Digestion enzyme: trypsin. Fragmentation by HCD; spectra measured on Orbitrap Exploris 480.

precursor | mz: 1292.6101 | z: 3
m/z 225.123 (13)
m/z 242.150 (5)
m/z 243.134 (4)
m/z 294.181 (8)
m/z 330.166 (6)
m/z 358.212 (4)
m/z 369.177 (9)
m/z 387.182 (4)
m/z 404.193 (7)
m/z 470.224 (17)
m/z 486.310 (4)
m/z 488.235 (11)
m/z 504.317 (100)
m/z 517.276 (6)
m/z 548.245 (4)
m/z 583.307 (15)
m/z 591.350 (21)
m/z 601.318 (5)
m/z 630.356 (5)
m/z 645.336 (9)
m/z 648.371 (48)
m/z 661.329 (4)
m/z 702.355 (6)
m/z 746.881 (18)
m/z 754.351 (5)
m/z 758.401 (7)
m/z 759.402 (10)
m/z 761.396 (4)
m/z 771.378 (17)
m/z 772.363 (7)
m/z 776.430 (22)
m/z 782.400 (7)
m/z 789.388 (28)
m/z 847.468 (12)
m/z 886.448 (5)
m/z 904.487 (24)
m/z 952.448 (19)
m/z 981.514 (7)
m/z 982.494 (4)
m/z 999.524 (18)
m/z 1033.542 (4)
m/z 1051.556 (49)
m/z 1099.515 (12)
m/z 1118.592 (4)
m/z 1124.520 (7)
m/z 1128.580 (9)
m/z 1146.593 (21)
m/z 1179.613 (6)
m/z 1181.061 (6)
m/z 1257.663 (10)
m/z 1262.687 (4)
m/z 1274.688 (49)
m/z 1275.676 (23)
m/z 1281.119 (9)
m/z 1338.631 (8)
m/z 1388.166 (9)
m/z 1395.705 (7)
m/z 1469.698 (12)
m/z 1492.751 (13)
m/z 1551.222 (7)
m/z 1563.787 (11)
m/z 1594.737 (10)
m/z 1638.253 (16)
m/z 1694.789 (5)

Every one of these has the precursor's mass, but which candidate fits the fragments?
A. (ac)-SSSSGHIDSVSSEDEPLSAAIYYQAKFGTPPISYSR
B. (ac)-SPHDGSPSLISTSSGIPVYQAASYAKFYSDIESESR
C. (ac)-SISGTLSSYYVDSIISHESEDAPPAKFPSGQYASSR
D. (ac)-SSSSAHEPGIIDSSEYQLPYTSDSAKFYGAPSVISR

C, that is, (ac)-SISGTLSSYYVDSIISHESEDAPPAKFPSGQYASSR. The b and y ion matches total 2 for A, 1 for B, 22 for C and 1 for D.

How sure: almost certain, 99%
Identified fragments: b2-H2O 225.123, b2 243.134, b3 330.166, b4-H2O 369.177, b4 387.182, b5-H2O 470.224, b5 488.235, b6-H2O 583.307, b6 601.318, y14^2 746.881, y15^2 782.400, y9 952.448, y10 1099.515, y21^2 1124.520, y22^2 1181.061, y24^2 1281.119, y25^2 1338.631, y26^2 1388.166, y13 1395.705, y27^2 1469.698, y14 1492.751, y28^2 1551.222, y15 1563.787, y29^2 1594.737, y30^2 1638.253, y31^2 1694.789